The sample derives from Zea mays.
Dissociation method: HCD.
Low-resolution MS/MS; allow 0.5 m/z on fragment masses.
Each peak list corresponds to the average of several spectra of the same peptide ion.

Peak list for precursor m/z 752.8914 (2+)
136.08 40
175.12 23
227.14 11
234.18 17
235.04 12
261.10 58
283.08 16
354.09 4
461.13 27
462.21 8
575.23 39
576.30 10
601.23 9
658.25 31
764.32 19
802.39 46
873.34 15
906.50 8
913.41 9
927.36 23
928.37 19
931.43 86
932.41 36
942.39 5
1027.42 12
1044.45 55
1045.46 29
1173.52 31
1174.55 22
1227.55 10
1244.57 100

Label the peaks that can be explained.
175.12: y_1 +R
575.23: y_5
802.39: y_7 +NL
931.43: y_8 +E
1044.45: y_9 +I
1173.52: y_10 +E
1244.57: y_11 +A
261.10: b_2 +FI
461.13: b_4 +AE
1027.42: y_9-NH3
1227.55: y_11-NH3
913.41: b_8-NH3 or y_8-H2O
462.21: b_4 isotope
576.30: y_5 isotope
932.41: y_8 isotope
1045.46: y_9 isotope
1174.55: y_10 isotope

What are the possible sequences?
FIAEIENLQGTNR, 99%